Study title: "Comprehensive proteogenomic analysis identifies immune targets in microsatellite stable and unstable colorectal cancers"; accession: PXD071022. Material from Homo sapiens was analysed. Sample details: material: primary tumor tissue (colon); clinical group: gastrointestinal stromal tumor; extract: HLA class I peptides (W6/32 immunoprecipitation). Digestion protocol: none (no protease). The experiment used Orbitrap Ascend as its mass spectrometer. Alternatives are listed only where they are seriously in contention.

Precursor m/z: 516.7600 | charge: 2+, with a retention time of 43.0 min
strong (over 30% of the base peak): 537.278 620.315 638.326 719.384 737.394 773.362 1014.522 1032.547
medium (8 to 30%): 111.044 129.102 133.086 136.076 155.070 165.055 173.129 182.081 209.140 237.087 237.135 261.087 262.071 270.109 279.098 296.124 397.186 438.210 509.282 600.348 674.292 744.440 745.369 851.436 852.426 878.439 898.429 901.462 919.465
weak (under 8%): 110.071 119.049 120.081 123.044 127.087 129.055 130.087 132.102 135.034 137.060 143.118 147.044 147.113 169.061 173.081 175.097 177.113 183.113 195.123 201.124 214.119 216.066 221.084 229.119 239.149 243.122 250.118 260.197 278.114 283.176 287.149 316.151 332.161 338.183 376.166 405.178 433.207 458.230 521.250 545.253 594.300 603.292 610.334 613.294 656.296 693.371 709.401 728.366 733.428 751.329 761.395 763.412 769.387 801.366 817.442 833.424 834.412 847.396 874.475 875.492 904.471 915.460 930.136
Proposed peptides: {"HVSNVTVNY": "near certain"}
Chemical formula: C45H69N13O15
Mass error: +1.8 ppm
Explained intensity: 41%
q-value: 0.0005
Protein match: Polycystin-1 (PKD1, P98161)
Residues whose order the peaks leave open: H1-V2, S3-N4
Marked peaks:
110.071	immonium H
136.076	immonium Y
182.081	y1
209.140	a2
237.135	b2
278.114	y2-H2O
279.098	y2-NH3
296.124	y2
438.210	b4
509.282	a5
537.278	b5
610.334	a6
620.315	b6-H2O
638.326	b6
709.401	a7
719.384	b7-H2O
737.394	b7
833.424	b8-H2O
834.412	b8-NH3
851.436	b8
Further peaks fit a co-eluting peptide: GPDYPRQSI, 2+, precursor 516.76. Ions: y1 132.102, b3 270.109, y5 600.348, y6 763.412, y7 878.439